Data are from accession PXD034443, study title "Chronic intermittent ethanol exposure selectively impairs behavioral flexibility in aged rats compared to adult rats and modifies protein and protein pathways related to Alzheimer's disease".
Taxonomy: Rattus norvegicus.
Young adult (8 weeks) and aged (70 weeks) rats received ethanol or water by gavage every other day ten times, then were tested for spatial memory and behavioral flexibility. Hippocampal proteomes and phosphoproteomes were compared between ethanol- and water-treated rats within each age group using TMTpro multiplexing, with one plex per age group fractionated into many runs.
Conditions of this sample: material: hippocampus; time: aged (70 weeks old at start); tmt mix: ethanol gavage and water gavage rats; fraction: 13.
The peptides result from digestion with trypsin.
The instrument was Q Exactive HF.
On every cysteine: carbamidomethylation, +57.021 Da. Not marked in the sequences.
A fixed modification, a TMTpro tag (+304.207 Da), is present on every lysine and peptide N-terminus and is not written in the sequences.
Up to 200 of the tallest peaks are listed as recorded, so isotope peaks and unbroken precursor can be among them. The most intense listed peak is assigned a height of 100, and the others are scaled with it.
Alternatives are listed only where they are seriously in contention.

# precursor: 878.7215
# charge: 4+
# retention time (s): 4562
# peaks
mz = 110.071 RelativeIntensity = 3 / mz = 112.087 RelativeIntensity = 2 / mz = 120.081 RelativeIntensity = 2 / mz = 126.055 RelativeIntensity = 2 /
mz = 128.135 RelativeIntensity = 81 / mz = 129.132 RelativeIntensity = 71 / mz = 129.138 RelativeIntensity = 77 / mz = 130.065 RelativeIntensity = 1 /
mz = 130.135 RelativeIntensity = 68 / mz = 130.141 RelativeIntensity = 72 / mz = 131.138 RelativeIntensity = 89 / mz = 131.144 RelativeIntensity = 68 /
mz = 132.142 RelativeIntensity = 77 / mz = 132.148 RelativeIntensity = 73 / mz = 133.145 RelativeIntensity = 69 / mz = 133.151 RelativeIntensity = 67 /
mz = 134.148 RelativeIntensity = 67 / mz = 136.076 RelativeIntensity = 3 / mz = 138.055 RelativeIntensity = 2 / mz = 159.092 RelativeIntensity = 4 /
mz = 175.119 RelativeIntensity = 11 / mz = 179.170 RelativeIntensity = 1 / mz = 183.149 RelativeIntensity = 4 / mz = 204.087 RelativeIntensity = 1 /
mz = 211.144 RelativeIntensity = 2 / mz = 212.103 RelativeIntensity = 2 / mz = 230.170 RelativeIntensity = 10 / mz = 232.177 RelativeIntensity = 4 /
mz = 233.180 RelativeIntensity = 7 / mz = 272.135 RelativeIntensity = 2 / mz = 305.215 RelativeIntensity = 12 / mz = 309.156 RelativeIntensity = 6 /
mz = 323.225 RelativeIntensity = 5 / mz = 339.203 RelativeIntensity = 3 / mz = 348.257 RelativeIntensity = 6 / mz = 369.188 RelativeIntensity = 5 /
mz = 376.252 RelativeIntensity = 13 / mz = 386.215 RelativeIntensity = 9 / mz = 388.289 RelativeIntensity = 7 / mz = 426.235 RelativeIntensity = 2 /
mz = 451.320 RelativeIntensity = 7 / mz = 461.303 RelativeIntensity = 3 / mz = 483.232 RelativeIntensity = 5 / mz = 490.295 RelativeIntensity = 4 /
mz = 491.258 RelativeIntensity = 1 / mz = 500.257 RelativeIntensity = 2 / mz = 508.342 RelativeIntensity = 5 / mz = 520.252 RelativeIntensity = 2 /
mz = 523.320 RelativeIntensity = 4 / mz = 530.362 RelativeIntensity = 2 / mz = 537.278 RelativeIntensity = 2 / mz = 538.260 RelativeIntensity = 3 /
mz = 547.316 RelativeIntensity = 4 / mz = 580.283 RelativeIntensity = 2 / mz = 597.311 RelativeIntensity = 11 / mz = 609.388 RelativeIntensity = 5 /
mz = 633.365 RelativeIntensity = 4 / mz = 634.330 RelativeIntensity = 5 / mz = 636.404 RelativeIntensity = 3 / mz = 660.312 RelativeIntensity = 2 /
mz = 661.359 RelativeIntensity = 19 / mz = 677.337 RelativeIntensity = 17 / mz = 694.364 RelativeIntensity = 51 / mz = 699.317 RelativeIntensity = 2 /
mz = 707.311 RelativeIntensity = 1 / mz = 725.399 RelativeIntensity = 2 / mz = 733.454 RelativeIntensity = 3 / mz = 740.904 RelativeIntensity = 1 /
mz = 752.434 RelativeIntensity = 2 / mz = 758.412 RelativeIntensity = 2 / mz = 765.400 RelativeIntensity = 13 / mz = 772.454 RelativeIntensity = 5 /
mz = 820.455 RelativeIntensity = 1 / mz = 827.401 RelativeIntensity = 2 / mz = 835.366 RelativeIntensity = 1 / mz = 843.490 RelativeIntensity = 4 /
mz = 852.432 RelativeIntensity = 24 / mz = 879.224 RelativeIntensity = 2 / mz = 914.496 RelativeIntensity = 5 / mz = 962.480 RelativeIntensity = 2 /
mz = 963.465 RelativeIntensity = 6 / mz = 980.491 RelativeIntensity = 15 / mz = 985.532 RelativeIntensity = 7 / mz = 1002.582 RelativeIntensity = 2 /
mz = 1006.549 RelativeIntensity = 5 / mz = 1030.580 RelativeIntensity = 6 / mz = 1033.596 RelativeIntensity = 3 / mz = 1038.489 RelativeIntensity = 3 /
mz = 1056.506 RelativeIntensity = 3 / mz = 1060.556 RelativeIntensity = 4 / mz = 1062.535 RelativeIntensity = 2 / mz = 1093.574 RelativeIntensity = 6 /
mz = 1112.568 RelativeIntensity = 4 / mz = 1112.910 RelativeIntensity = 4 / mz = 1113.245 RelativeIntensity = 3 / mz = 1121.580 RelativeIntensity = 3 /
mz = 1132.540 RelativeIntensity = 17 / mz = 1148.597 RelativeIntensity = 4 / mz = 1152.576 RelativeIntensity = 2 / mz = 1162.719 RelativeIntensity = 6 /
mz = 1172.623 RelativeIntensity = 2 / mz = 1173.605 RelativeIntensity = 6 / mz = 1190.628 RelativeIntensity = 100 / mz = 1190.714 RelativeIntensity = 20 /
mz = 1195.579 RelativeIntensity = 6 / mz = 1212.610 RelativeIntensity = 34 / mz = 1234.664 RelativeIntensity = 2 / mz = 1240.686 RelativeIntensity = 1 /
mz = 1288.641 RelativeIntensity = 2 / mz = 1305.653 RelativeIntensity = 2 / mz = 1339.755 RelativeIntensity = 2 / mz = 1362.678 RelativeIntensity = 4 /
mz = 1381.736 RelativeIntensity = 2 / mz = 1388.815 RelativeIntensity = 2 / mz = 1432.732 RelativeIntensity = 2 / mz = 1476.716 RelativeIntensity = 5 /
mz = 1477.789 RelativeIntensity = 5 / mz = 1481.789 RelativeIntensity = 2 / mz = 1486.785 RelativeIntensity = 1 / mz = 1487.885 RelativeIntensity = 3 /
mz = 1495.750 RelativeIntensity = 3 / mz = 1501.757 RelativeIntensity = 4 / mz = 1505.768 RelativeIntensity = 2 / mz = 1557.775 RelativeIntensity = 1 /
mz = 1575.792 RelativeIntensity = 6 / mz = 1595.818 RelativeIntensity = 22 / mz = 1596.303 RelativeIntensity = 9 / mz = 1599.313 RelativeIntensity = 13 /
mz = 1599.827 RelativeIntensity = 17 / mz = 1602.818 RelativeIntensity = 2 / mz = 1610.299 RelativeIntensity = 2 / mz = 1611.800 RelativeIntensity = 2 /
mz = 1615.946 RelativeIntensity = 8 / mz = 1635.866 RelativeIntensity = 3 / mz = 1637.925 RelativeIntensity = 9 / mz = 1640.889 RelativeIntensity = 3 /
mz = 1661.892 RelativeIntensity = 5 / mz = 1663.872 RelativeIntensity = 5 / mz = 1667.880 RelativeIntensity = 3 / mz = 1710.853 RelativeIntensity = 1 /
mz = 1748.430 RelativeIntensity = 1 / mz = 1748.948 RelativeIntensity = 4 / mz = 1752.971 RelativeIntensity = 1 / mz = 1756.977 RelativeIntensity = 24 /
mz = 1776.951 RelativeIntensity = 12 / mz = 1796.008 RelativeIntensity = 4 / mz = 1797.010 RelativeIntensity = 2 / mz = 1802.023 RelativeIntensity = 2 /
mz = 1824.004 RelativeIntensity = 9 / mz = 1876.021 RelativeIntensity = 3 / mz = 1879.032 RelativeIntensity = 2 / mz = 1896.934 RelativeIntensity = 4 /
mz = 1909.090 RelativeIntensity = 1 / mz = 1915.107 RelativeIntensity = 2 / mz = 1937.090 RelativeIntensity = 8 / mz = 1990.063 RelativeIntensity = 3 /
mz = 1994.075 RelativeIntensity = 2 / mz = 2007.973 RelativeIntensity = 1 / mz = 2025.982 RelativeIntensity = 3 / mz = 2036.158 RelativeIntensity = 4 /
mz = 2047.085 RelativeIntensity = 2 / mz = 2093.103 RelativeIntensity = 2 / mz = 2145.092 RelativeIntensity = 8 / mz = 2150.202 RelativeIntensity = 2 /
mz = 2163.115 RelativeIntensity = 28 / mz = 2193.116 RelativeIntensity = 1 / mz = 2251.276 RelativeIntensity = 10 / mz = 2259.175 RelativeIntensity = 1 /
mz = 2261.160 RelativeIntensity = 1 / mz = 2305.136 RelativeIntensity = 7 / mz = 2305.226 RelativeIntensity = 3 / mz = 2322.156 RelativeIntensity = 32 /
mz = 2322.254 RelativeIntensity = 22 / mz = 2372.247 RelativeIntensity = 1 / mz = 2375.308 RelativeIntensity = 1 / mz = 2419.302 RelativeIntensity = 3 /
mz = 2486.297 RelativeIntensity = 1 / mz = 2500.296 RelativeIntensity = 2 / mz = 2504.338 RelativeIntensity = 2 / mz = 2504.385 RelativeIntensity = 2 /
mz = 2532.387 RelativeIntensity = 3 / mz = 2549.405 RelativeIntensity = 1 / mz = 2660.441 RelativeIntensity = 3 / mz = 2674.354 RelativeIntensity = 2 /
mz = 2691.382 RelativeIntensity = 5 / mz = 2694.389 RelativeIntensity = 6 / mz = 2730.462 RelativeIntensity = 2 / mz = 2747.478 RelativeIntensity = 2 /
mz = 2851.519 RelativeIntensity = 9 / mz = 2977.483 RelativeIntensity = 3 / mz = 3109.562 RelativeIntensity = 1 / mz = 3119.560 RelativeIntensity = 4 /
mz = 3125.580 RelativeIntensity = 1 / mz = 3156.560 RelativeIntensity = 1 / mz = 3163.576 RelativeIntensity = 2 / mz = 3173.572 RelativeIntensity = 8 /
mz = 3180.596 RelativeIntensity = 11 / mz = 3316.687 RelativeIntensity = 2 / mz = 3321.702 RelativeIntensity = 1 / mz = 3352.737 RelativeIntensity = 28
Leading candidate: unknown
Precursor neutral mass: 3510.857 Da